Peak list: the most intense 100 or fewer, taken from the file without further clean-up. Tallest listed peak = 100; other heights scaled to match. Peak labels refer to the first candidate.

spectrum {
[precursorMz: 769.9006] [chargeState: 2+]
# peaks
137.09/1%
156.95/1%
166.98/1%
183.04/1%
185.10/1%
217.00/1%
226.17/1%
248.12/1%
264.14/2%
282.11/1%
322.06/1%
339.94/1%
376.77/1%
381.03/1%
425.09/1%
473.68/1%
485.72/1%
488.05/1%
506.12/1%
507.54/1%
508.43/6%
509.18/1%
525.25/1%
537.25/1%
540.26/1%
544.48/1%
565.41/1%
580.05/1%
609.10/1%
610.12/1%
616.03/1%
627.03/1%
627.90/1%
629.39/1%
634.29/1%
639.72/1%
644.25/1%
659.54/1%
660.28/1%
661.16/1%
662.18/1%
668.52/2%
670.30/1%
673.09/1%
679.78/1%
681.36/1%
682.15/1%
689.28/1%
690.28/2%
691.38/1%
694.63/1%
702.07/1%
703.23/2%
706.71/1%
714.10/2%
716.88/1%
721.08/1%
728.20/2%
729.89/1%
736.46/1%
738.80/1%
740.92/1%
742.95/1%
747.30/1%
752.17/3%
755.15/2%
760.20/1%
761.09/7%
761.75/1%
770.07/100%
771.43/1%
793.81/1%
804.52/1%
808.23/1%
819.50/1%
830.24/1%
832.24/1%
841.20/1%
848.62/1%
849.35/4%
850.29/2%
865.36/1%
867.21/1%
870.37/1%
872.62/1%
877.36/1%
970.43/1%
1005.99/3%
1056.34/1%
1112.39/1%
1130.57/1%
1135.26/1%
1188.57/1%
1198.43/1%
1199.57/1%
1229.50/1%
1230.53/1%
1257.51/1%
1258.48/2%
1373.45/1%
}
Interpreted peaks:
  282.11 y2
  752.17 y7
  376.77 y7^2+
  849.35 y8
  508.43 y9^2+
  1130.57 y10
  322.06 b3
  690.28 b6
  1257.51 b12
  264.14 y2-H2O
  1199.57 y11-H2O
  506.12 b5-H2O
  761.09 p-H2O^2+
  691.38 b6 13C
  850.29 y8 13C
Proposed peptides:
1. ALHSDR[Label:13C(6)15N(4)]PPSASQPR[Label:13C(6)15N(4)]	99%
Modified residues: a heavy SILAC label on R6 and a heavy SILAC label on R14; Monoisotopic mass: 1537.7864 Da; Mass error: +0.1 ppm; Matched intensity: 16%; Protein: von Willebrand factor A domain-containing protein 5A (VWA5A, O00534); Position in protein: 631-644; Species: Homo sapiens; Measured neutral mass: 1537.787 Da; Stretches of unproven order: A1-H3, P8-Q12, P13-R14

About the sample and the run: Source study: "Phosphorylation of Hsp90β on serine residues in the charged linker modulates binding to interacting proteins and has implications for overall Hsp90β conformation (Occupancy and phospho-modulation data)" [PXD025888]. Taxonomy: Homo sapiens. These spectra were measured on Orbitrap Fusion. Fragment m/z values are accurate only to about 0.5.